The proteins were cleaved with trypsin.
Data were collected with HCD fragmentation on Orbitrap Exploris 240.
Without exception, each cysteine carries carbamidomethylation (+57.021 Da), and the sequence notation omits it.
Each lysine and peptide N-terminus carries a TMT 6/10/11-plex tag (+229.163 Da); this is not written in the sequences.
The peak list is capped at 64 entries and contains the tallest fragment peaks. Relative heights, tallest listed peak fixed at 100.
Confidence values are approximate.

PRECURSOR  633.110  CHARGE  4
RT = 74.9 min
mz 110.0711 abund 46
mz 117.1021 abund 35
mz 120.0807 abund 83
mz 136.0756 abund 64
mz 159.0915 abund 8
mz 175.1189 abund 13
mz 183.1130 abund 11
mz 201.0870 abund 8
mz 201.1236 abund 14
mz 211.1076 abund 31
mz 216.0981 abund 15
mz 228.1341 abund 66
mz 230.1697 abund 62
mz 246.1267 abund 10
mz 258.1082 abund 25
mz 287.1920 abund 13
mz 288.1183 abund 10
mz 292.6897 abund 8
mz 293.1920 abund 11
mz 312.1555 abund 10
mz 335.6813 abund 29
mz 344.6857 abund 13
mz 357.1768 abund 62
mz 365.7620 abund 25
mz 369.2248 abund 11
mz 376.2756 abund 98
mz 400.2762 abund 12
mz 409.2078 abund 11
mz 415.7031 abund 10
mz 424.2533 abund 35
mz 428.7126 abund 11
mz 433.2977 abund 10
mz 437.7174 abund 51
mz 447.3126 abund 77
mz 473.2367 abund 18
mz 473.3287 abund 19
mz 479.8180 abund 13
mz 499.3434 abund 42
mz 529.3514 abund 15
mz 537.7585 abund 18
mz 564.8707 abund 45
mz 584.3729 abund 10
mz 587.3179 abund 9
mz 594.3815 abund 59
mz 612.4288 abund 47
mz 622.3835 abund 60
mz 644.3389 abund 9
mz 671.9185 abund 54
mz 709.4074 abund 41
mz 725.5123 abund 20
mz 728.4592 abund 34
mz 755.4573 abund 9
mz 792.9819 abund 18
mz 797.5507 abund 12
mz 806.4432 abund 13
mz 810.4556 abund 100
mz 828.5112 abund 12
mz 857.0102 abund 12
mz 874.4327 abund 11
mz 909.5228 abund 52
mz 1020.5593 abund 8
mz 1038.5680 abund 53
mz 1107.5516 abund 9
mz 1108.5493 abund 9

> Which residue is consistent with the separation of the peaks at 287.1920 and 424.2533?
A residue mass of 137.0589, that of histidine (H), matches the observed gap of 137.0613.

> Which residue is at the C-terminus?
Lysine (K)

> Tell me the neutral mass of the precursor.
(m/z − 1.00728) × 4 = 2528.411 Da.

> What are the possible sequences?
1. GHYTEGAELVDAVLDVVRK (prob. 0.99)

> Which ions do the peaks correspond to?
* 376.2756 = y1
* 365.7620 = y4^2
* 479.8180 = y6^2
* 529.3514 = y7^2
* 564.8707 = y8^2
* 622.3835 = y9^2
* 671.9185 = y10^2
* 728.4592 = y11^2
* 792.9819 = y12^2
* 857.0102 = y14^2
* 287.1920 = b1
* 424.2533 = b2
* 587.3179 = b3
* 344.6857 = b4^2
* 409.2078 = b5^2
* 874.4327 = b6
* 437.7174 = b6^2
* 473.2367 = b7^2
* 537.7585 = b8^2
* 335.6813 = b4-H2O^2
* 428.7126 = b6-H2O^2
* 258.1082 = int(EGA)
* 288.1183 = int(TEG)
* 110.0711 = imm(H)
* 136.0756 = imm(Y)
* 230.1697 = intact tag